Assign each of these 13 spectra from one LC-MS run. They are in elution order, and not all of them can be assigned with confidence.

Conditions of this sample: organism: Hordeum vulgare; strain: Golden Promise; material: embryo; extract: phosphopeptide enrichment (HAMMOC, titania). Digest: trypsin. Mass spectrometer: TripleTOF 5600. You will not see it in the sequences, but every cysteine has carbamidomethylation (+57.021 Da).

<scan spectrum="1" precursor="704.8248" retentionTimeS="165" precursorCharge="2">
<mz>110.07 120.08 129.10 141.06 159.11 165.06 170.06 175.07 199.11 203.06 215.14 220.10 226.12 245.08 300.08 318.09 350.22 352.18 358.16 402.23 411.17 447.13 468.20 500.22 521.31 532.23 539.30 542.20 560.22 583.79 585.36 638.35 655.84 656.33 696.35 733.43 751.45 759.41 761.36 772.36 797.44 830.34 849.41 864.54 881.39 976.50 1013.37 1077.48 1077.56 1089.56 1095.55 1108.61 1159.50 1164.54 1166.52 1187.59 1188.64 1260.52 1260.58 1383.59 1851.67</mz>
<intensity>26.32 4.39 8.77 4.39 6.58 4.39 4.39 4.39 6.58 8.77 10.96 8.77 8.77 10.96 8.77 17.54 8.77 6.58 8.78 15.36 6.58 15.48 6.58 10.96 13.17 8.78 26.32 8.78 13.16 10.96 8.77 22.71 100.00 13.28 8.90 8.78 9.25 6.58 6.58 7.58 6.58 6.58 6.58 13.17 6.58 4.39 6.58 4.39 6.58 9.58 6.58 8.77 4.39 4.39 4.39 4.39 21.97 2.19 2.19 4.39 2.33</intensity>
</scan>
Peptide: DSDELLVHSVS[Phospho]K
ID confidence: good
Lower-ranked matches: DSDELLVHS[Phospho]VSK - speculative
Observed mass: 1407.635 Da
Peaks accounted for, assuming the first: y4+ = 500.22, y7+ = 849.41, b3+ = 318.09, b4+ = 447.13, b5+ = 560.22, b7+ = 772.36, b10+ = 1095.55, y4-H3PO4+ = 402.23, y5-H3PO4+ = 539.30, y6-H3PO4+ = 638.35, y7-H3PO4+ = 751.45, y8-H3PO4+ = 864.54, y10-H3PO4+ = 1108.61, b3-H2O+ = 300.08, b5-H2O+ = 542.20, b11-H3PO4+ = 1164.54, a5+ = 532.23, p-H3PO4++ = 655.84, internal DE = 245.08, internal LVH = 350.22, internal DEL = 358.16, imm(H) = 110.07

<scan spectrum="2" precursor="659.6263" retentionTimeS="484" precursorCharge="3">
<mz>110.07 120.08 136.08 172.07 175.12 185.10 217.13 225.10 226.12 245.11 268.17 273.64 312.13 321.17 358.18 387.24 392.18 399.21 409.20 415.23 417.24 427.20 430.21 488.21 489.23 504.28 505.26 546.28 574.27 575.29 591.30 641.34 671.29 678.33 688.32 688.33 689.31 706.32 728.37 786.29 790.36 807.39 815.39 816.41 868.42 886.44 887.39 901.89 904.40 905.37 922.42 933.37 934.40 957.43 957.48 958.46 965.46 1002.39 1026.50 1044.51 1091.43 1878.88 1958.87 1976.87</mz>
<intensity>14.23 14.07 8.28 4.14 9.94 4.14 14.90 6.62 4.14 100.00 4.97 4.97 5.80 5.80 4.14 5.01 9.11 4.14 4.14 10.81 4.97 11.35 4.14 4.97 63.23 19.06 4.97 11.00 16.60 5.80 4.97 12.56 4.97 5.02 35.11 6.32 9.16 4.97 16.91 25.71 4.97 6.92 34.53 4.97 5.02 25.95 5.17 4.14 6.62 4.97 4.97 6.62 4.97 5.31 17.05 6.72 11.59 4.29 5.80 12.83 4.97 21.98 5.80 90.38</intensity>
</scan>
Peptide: RSNS[Phospho]FNFSAASSHSIER
ID confidence: fair
Lower-ranked matches: RS[Phospho]NSFNFSAASSHSIER - speculative
Observed mass: 1975.857 Da
Peaks accounted for, assuming the first: y1+ = 175.12, y3+ = 417.24, y4+ = 504.28, y5+ = 641.34, y5++ = 321.17, y6+ = 728.37, y7+ = 815.39, y8+ = 886.44, y9+ = 957.48, y10+ = 1044.51, b3+ = 358.18, b6+ = 786.29, b7+ = 933.37, b9+ = 1091.43, b16++ = 901.89, y8-H2O+ = 868.42, y10-H2O+ = 1026.50, b4-H3PO4+ = 427.20, b5-H3PO4+ = 574.27, b6-H3PO4+ = 688.32, b8-H3PO4+ = 922.42, b8-H2O+ = 1002.39, a7+ = 905.37, p+ = 1976.87, internal SSH = 312.13, imm(H) = 110.07, imm(F) = 120.08

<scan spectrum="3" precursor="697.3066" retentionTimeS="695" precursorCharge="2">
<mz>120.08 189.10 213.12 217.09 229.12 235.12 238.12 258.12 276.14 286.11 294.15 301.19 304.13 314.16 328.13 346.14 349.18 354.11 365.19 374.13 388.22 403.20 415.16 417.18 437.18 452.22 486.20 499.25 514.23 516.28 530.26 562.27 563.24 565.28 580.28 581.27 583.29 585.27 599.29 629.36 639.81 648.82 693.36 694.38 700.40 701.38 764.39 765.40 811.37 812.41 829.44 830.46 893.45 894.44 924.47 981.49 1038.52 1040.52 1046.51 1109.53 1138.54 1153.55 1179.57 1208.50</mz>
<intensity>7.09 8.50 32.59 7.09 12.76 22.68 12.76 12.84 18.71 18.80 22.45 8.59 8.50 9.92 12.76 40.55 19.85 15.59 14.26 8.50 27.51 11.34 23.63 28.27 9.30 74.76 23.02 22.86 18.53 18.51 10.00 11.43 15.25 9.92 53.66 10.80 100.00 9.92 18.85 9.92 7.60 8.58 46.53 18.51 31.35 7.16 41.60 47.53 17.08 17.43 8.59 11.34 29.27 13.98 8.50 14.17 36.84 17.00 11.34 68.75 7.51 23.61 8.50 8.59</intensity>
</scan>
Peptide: VSS[Phospho]FEALQSAM[Oxidation]K
ID confidence: fair
Lower-ranked matches: VS[Phospho]SFEALQSAM[Oxidation]K - speculative
Observed mass: 1392.599 Da
Peaks accounted for, assuming the first: y2+ = 294.15, y3+ = 365.19, y4+ = 452.22, y5+ = 580.28, y6+ = 693.36, y7+ = 764.39, y8+ = 893.45, y9+ = 1040.52, b3+ = 354.11, y4-CH4SO+ = 388.22, y5-CH4SO+ = 516.28, y5-H2O+ = 562.27, y5-NH3+ = 563.24, y7-CH4SO+ = 700.40, y10-H3PO4+ = 1109.53, b4-H3PO4+ = 403.20, imm(F) = 120.08

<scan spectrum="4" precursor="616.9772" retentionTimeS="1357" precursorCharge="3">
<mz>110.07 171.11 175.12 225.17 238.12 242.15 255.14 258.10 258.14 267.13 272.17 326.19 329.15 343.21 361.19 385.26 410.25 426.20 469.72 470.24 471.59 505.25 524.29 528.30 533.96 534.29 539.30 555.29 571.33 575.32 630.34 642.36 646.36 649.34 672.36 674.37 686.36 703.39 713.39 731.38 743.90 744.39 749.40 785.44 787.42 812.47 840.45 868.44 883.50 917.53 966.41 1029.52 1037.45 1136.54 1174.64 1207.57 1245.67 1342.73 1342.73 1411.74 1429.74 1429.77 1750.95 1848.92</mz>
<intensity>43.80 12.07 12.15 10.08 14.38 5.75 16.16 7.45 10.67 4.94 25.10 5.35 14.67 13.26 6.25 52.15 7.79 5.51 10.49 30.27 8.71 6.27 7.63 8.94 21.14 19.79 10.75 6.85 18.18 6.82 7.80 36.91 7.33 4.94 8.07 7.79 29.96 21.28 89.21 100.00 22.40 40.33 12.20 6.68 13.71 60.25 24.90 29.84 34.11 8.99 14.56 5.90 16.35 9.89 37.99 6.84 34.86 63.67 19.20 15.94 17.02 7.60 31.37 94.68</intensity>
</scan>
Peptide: RLAS[Phospho]YTGHAVAAADIPR
ID confidence: fair
Lower-ranked matches: RLASYT[Phospho]GHAVAAADIPR - speculative
Observed mass: 1847.910 Da
Peaks accounted for, assuming the first: y1+ = 175.12, y2+ = 272.17, y3+ = 385.26, y5+ = 571.33, y6+ = 642.36, y7+ = 713.39, y8+ = 812.47, y9+ = 883.50, y11++ = 539.30, b8+ = 966.41, b9+ = 1037.45, b10+ = 1136.54, b11+ = 1207.57, y2-NH3+ = 255.14, b4-H3PO4+ = 410.25, b6-H3PO4+ = 674.37, b7-H3PO4+ = 731.38, b8-H3PO4+ = 868.44, b9-H3PO4++ = 470.24, b11-H3PO4++ = 555.29, p+ = 1848.92, internal AV = 171.11, internal AAAD = 329.15, imm(H) = 110.07

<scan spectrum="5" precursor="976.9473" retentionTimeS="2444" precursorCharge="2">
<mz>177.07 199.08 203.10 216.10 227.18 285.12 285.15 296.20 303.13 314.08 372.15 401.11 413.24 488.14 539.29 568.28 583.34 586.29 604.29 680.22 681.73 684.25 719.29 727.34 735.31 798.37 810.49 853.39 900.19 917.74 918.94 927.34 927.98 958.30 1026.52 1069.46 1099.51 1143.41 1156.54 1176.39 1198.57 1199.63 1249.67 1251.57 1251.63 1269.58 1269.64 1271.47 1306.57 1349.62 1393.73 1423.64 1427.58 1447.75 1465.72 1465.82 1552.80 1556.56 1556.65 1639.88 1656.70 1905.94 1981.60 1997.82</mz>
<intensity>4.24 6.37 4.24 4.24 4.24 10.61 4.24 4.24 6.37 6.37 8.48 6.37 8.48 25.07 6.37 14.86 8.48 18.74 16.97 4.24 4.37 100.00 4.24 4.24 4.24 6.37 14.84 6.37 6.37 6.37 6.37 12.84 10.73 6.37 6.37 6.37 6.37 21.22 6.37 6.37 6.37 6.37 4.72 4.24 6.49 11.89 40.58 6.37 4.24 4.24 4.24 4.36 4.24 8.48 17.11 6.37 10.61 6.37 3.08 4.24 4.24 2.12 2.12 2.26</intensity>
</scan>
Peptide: ILAVEGVQSEDGAPVSSS[Phospho]Q
ID confidence: good
Lower-ranked matches: ILAVEGVQSEDGAPVSS[Phospho]SQ - speculative
Observed mass: 1951.880 Da
Peaks accounted for, assuming the first: y2+ = 314.08, y3+ = 401.11, y4+ = 488.14, y6+ = 684.25, y9+ = 927.34, y11+ = 1143.41, y12+ = 1271.47, y14+ = 1427.58, b2+ = 227.18, b6+ = 583.34, b13+ = 1269.64, b15+ = 1465.72, b16+ = 1552.80, y3-H3PO4+ = 303.13, y6-H3PO4+ = 586.29, b13-H2O+ = 1251.63, b15-H2O+ = 1447.75, p-H3PO4++ = 927.98

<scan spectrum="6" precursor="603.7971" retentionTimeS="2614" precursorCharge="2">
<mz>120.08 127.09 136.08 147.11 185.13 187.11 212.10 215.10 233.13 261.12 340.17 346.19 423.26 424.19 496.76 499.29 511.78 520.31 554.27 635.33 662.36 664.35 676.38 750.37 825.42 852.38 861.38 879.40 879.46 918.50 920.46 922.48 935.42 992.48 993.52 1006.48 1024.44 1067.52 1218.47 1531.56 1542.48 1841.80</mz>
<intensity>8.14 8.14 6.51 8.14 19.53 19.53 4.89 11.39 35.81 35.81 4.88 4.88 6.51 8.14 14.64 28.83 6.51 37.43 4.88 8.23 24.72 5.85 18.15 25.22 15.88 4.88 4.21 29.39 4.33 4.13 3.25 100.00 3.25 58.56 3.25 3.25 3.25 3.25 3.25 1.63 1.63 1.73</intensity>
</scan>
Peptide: DVLEDDPYLK
ID confidence: firm
Lower-ranked matches: none found
Observed mass: 1205.580 Da
Peaks accounted for: y1+ = 147.11, y3+ = 423.26, y4+ = 520.31, y5+ = 635.33, y6+ = 750.37, y7+ = 879.40, y8+ = 992.48, y8++ = 496.76, b2+ = 215.10, y7-H2O+ = 861.38, a2+ = 187.11, imm(Y) = 136.08
Likely also present: ALVPYYPVAGR, 2+, precursor 603.33. Ions: b2+ = 185.13, y5+ = 499.29, y6+ = 662.36, y7+ = 825.42, y8+ = 922.48

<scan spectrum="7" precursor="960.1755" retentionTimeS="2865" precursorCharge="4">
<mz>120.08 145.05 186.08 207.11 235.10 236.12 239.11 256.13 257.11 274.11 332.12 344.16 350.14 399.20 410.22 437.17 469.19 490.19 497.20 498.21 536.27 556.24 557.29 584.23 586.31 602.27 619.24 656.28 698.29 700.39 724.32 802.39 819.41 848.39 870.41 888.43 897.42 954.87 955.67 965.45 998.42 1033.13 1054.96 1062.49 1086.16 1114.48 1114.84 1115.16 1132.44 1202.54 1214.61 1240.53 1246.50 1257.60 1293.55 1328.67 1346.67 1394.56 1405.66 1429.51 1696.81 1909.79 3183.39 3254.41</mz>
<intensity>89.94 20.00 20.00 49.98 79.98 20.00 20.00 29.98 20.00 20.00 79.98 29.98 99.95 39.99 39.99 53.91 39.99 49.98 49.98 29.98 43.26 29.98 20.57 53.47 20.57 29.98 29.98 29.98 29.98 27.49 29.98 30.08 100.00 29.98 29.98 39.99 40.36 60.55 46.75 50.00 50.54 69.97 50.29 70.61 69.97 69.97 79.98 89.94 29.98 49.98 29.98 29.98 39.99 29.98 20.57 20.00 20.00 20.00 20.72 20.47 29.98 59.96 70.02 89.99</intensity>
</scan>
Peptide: FSDFSASSTSDIRNDVLSPSSQDTGYSS[Phospho]PSVHHSR
ID confidence: tentative
Lower-ranked matches: FSDFSASSTSDIRNDVLSPSSQDTGY[Phospho]SSPSVHHSR - speculative; FSDFSASSTSDIRNDVLSPSS[Phospho]QDTGYSSPSVHHSR - speculative; FSDFSASSTSDIRNDVLSPS[Phospho]SQDTGYSSPSVHHSR - speculative
Observed mass: 3836.673 Da
Peaks accounted for, assuming the first: y3+ = 399.20, y4+ = 536.27, y7+ = 819.41, y7++ = 410.22, y11+ = 1293.55, y18++ = 998.42, y19++ = 1054.96, y29+ = 3183.39, y30+ = 3254.41, y31+++ = 1114.48, b2+ = 235.10, b3+ = 350.14, b4+ = 497.20, b5+ = 584.23, b11+ = 1132.44, b18++ = 965.45, y7-NH3+ = 802.39, y8-H3PO4+ = 888.43, y26-H3PO4++ = 1405.66, b3-H2O+ = 332.12, a2+ = 207.11, a5+ = 556.24, p-H2O++++ = 955.67, imm(F) = 120.08

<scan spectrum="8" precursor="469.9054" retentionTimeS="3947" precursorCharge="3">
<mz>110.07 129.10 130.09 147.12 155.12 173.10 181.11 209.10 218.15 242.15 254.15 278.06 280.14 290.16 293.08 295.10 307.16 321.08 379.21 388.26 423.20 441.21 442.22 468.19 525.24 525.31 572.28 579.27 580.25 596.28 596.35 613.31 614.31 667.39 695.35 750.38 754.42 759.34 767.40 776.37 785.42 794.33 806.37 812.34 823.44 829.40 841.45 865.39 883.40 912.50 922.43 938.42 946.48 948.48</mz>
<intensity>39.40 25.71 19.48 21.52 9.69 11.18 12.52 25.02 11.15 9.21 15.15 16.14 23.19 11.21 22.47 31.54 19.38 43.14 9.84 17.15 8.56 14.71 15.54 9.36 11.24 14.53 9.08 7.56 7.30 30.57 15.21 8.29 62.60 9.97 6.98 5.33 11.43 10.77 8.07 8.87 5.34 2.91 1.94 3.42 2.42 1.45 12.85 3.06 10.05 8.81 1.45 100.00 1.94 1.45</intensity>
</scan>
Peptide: KS[Phospho]SLASSAAHAVAK
ID confidence: fair
Lower-ranked matches: KSS[Phospho]LASSAAHAVAK - speculative
Observed mass: 1406.694 Da
Peaks accounted for, assuming the first: y2+ = 218.15, y4+ = 388.26, y5+ = 525.31, y6+ = 596.35, y7+ = 667.39, y8+ = 754.42, y9+ = 841.45, y10+ = 912.50, b8+ = 812.34, b9+ = 883.40, y1-H2O+ = 129.10, y9-H2O+ = 823.44, b9-H3PO4+ = 785.42, b9-H2O+ = 865.39, imm(H) = 110.07

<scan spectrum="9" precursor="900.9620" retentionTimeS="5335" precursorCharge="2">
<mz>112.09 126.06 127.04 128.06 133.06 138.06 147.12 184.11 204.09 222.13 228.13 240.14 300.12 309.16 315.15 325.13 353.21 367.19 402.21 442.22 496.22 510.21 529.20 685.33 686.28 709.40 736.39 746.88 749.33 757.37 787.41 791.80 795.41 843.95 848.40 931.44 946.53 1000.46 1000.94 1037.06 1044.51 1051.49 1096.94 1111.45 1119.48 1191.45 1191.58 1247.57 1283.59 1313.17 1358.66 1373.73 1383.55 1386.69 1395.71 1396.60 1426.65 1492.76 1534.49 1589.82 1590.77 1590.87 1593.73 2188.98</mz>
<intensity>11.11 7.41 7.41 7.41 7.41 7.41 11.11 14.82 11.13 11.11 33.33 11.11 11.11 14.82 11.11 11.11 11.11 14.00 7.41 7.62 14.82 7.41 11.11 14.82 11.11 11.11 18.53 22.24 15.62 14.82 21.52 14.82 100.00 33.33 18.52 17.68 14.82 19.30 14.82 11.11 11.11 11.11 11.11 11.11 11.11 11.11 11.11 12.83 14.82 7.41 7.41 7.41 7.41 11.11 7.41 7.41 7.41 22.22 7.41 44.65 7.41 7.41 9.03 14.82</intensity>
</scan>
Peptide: NPPPPEGIEIIYNYGK
ID confidence: good
Lower-ranked matches: none found
Observed mass: 1799.909 Da
Peaks accounted for: y3+ = 367.19, y6+ = 757.37, y12+ = 1395.71, y13+ = 1492.76, y13++ = 746.88, y14+ = 1589.82, y14++ = 795.41, y15++ = 843.95, b3+ = 309.16, b9+ = 931.44

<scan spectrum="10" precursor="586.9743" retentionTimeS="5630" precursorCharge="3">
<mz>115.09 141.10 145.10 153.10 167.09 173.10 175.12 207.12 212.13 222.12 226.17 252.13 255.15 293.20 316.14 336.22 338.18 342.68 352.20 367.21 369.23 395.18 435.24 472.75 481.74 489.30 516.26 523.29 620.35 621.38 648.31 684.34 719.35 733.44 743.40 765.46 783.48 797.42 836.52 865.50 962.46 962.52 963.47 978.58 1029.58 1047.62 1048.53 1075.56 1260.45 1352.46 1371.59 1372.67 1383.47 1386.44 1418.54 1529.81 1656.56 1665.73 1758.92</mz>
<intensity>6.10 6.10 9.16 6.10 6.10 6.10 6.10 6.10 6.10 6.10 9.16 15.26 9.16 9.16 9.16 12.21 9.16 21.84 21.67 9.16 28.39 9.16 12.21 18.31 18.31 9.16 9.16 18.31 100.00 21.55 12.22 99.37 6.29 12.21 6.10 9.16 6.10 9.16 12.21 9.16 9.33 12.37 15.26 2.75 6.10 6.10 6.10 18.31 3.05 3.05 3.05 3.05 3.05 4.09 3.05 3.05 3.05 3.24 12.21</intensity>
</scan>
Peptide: RKS[Phospho]PVATAALPAM[Oxidation]PPR
ID confidence: good
Lower-ranked matches: none found
Observed mass: 1757.901 Da
Peaks accounted for: y1+ = 175.12, y3+ = 369.23, y4+ = 516.26, y6+ = 684.34, y6++ = 342.68, y7+ = 797.42, b5+ = 648.31, b6+ = 719.35, b9+ = 962.46, b9++ = 481.74, b10+ = 1075.56, y3-NH3+ = 352.20, y5-CH4SO+ = 523.29, y6-CH4SO+ = 620.35, b6-H3PO4+ = 621.38, b10-H3PO4++ = 489.30, b13-H2O+ = 1372.67

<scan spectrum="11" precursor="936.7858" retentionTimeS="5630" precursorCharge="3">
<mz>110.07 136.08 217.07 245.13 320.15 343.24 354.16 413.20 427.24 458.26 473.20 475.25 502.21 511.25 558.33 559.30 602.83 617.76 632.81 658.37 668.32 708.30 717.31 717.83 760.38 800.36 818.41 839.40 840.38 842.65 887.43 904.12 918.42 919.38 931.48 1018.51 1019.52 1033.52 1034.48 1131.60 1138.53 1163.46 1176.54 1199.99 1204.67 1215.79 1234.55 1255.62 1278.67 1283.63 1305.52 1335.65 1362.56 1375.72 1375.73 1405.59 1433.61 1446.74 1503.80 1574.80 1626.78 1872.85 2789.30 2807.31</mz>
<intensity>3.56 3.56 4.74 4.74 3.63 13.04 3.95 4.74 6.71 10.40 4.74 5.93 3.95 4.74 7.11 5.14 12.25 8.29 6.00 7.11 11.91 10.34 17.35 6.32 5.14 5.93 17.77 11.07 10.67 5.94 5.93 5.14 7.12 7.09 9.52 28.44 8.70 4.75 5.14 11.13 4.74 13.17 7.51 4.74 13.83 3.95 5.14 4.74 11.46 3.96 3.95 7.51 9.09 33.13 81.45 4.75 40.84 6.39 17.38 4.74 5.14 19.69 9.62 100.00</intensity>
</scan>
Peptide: S[Phospho]QSQSPRSPGAAAGAPFLSICVTDPVK
ID confidence: tentative
Lower-ranked matches: SQSQS[Phospho]PRSPGAAAGAPFLSICVTDPVK - speculative; SQSQSPRS[Phospho]PGAAAGAPFLSICVTDPVK - speculative; SQS[Phospho]QSPRSPGAAAGAPFLSICVTDPVK - speculative
Observed mass: 2807.336 Da
Peaks accounted for, assuming the first: y3+ = 343.24, y4+ = 458.26, y5+ = 559.30, y6+ = 658.37, y7+ = 818.41, y8+ = 931.48, y9+ = 1018.51, y10+ = 1131.60, y11+ = 1278.67, y12+ = 1375.73, y13+ = 1446.74, y14+ = 1503.80, y15+ = 1574.80, b11+ = 1163.46, b12++ = 617.76, b13+ = 1305.52, b14+ = 1362.56, b15+ = 1433.61, b15++ = 717.31, b8-H3PO4+ = 840.38, b14-H3PO4++ = 632.81, b15-H3PO4+ = 1335.65, b15-H3PO4++ = 668.32, b15-H2O++ = 708.30, p-H3PO4+++ = 904.12, internal PFLSI = 558.33

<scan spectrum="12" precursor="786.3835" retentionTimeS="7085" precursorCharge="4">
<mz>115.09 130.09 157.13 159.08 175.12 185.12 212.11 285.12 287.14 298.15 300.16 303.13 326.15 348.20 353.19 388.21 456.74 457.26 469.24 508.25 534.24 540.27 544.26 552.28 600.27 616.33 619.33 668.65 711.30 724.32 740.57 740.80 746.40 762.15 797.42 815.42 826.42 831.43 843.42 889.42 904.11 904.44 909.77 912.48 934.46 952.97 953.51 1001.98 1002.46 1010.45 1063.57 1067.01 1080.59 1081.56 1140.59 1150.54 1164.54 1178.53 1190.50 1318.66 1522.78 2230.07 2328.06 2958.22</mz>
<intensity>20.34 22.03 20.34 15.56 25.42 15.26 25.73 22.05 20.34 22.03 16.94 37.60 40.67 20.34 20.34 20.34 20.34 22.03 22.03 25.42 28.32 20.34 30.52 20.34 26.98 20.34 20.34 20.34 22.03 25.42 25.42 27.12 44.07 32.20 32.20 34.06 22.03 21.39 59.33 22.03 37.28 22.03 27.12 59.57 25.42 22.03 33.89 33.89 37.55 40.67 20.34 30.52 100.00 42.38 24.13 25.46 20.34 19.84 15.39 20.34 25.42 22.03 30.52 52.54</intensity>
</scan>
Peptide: STGGLQASLPNNPQPIHHDPAPS[Phospho]PTTSGRK
ID confidence: good
Lower-ranked matches: none found
Observed mass: 3141.505 Da
Peaks accounted for: y7+ = 746.40, y9+ = 1010.45, y16++ = 889.42, y18++ = 1001.98, y21+ = 2328.06, y21++ = 1164.54, y23+++ = 843.42, y25+++ = 909.77, b4+ = 303.13, b9+ = 815.42, b10+ = 912.48, b12+ = 1140.59, b21++ = 1067.01, b22+ = 2230.07, y1-NH3+ = 130.09, y9-H3PO4++ = 456.74, y11-H3PO4+ = 1080.59, b4-H2O+ = 285.12, b9-H2O+ = 797.42

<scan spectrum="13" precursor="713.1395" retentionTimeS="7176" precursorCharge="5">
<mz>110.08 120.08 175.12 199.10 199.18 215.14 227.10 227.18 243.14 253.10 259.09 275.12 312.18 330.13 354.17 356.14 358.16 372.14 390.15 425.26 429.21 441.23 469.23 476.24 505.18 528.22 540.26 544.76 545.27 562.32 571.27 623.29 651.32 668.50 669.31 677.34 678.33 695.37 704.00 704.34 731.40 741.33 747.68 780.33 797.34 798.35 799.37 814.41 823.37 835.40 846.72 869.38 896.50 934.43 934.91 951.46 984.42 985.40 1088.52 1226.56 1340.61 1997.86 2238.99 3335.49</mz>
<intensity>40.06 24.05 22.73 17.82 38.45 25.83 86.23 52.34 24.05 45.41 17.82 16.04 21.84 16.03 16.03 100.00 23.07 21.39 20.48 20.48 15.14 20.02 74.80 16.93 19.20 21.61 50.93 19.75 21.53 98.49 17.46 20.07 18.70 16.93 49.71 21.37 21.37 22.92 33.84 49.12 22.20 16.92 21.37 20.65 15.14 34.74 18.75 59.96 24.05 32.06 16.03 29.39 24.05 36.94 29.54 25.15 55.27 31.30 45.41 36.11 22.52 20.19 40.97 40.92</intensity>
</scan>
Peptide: LLPEELAEEADLELEGFAHDHDHHHDHIHR
ID confidence: good
Lower-ranked matches: none found
Observed mass: 3560.661 Da
Peaks accounted for: y1+ = 175.12, y2+ = 312.18, y3+ = 425.26, y4+ = 562.32, y5+ = 677.34, y6+ = 814.41, y7+ = 951.46, y7++ = 476.24, y8+ = 1088.52, y8++ = 544.76, y10+ = 1340.61, y15++ = 934.43, y15+++ = 623.29, y17+++ = 704.00, y18+ = 2238.99, y21+++ = 846.72, y28+ = 3335.49, b2+ = 227.18, y13-H2O++ = 823.37, a2+ = 199.18, internal AEE = 330.13, internal PEE = 356.14, internal DLE = 358.16, internal HDH = 390.15, internal LPEE = 469.23, internal PEELAE = 669.31, imm(F) = 120.08